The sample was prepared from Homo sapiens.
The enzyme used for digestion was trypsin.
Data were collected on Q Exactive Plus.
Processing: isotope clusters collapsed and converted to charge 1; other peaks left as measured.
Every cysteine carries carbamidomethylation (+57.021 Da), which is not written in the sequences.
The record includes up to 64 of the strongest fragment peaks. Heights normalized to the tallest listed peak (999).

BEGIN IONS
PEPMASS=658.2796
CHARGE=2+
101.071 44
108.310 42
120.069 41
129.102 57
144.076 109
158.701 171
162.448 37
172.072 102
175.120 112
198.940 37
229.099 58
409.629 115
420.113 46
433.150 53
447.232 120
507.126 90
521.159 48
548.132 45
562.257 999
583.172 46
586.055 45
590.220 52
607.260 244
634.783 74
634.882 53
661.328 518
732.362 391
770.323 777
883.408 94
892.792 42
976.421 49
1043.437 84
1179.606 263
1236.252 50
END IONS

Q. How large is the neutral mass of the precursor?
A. Evaluating 2 × (m/z − 1.00728) gives 1314.545 Da.

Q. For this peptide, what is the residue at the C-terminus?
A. That is arginine (R).

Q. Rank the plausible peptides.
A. TGNCLYGNTCR - high

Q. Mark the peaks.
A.
m/z 175.120: y1
m/z 607.260: y5
m/z 770.323: y6
m/z 883.408: y7
m/z 1043.437: y8
m/z 433.150: b4

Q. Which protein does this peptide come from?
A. Zinc finger CCCH domain-containing protein 13 (ZC3H13, Q5T200), residues 48 to 58.